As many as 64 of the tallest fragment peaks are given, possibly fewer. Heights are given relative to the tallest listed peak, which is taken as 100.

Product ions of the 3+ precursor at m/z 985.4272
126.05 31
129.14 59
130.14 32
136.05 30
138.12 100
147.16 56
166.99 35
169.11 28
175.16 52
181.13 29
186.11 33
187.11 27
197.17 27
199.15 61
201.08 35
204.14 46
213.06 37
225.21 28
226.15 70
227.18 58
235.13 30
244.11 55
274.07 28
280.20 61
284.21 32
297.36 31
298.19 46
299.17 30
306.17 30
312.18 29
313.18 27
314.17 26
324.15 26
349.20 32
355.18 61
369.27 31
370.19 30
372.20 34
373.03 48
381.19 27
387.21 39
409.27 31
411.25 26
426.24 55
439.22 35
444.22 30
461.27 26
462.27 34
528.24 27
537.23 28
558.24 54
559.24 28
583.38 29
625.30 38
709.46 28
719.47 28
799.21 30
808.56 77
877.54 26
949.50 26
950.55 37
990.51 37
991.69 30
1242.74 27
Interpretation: no peptide assigned

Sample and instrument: The sample originates from Mus musculus. For these measurements the instrument was Orbitrap Fusion Lumos. Low-resolution MS/MS; allow 0.5 m/z on fragment masses.